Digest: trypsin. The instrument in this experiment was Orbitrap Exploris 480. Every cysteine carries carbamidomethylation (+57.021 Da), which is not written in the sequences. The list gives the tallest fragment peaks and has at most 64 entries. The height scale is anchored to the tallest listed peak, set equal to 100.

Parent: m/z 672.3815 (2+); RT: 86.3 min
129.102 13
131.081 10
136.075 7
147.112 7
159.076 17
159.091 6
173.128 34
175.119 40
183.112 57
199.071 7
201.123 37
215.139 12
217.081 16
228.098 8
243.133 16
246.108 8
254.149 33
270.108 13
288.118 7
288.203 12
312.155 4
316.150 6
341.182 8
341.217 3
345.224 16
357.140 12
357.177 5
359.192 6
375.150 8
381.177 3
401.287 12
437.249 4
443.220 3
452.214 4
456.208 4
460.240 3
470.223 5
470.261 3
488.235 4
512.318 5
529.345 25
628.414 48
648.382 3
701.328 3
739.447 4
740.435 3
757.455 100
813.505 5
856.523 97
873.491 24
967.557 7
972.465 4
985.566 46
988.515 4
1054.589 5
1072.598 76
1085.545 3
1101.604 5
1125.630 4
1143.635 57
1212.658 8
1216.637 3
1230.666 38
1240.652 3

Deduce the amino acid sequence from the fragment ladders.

A neutral mass of 1342.748 Da follows from the precursor at m/z 672.3815 with charge 2+.

y ions: C-terminus first, starting mass water plus a proton (19.018):
y1 175.119: +156.101 = R
y2 288.203: +113.084 = L/I
y3 401.287: +113.084 = L/I
y4 529.345: +128.058 = Q
y5 628.414: +99.069 = V
y6 757.455: +129.041 = E
y7 856.523: +99.068 = V
y8 985.566: +129.043 = E
y9 1072.598: +87.032 = S
y10 1143.635: +71.037 = A
y11 1230.666: +87.031 = S
Gap between the last y ion and the whole peptide (MH+): 113.09 = L/I

For the b series, read from the N-terminus and start from a proton (1.007):
b2 201.123: +200.116 = a gap that may be L/I + S, or T + V (this step gives no order)
b4 359.192: +158.069 = a gap that may be A + S, or G + T (this step gives no order)
b5 488.235: +129.043 = E

This spectrum was matched to LSASEVEVQLIR, which has a computed mass of 1342.746 Da. Note that the steps do not separate L from I.

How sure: 0.99
Marked peaks:
131.081 → internal-SA-CO
159.076 → internal-SA
173.128 → a2+
175.119 → y1+
183.112 → b2-H2O+
199.071 → internal-SE-H2O
201.123 → b2+
217.081 → internal-SE
228.098 → internal-SAS-H2O
246.108 → internal-SAS
254.149 → b3-H2O+
270.108 → internal-ASE-H2O
288.118 → internal-ASE
288.203 → y2+
316.150 → internal-SEV
341.182 → b4-H2O+
341.217 → internal-VQL
357.177 → internal-EVQ
359.192 → b4+
375.150 → internal-SASE
401.287 → y3+
460.240 → a5+
470.223 → b5-H2O+
470.261 → internal-EVQL
488.235 → b5+
512.318 → y4-NH3+
529.345 → y4+
628.414 → y5+
739.447 → y6-H2O+
740.435 → y6-NH3+
757.455 → y6+
856.523 → y7+
967.557 → y8-H2O+
985.566 → y8+
1054.589 → y9-H2O+
1072.598 → y9+
1125.630 → y10-H2O+
1143.635 → y10+
1212.658 → y11-H2O+
1230.666 → y11+
Apparently also in the isolation window: KSDSNPLTEILK, 2+, precursor 672.87. Ions: y1+ 147.112, y7+ 813.505, b9+ 972.465, b10+ 1085.545, y11+ 1216.637